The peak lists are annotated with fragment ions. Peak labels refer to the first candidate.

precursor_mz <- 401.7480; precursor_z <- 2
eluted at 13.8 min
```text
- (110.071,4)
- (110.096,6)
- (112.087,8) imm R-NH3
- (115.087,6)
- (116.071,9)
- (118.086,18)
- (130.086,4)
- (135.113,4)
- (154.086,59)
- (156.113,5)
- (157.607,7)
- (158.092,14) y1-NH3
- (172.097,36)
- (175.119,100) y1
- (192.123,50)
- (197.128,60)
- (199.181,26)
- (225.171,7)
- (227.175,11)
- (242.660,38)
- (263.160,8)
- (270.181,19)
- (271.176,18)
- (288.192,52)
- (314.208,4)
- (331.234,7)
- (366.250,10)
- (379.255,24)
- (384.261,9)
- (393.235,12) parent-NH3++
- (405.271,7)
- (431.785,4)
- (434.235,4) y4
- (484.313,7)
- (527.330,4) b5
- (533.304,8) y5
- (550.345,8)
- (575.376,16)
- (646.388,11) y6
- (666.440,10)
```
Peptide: RLVASTR, probability 0.80 or RLSGITR, probability 0.20
More than one sequence is compatible with the scan.

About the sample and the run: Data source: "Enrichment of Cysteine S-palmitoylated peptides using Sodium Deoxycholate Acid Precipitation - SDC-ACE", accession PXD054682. The study covers Acyrthosiphon pisum and Mus musculus. Recorded for this sample: material: tissue membrane protein fraction (pooled TMT mix of six tissues); tmt channels: kidney, heart, brain, liver, brown adipose tissue, white adipose tissue (2 replicates each), tissue mixture; extract: SDC-ACE enriched de-palmitoylated peptides; method: TMTpro labelling, high pH RP fractionation, Orbitrap Exploris 480, HCD; fraction: high pH fraction 02. Digested with trypsin. The technique used to fragment the peptides was HCD.